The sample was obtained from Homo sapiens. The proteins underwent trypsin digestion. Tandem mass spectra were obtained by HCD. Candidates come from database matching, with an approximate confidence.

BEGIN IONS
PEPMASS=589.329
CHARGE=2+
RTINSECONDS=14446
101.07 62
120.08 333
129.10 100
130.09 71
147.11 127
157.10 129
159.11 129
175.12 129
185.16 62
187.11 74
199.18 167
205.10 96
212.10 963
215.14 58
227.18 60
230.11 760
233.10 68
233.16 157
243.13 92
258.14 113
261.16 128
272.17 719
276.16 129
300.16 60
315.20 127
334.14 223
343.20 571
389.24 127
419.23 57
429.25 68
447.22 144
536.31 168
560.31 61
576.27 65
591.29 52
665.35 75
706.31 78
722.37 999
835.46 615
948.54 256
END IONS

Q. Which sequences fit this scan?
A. [+43.0058]-SVLIGEFLEK
ID confidence: 0.99

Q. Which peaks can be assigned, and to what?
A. [(147.11, "y1"), (276.16, "y2"), (389.24, "y3"), (536.31, "y4"), (665.35, "y5"), (722.37, "y6"), (835.46, "y7"), (948.54, "y8"), (230.11, "b2"), (343.20, "b3"), (129.10, "y1-H2O"), (130.09, "y1-NH3"), (258.14, "y2-H2O"), (212.10, "b2-H2O"), (315.20, "a3"), (199.18, "int. LI-CO"), (215.14, "int. LE-CO"), (227.18, "int. LI"), (233.16, "int. FL-CO"), (243.13, "int. LE"), (261.16, "int. FL"), (300.16, "int. IGE"), (334.14, "int. GEF"), (447.22, "int. IGEF"), (120.08, "imm(F)")]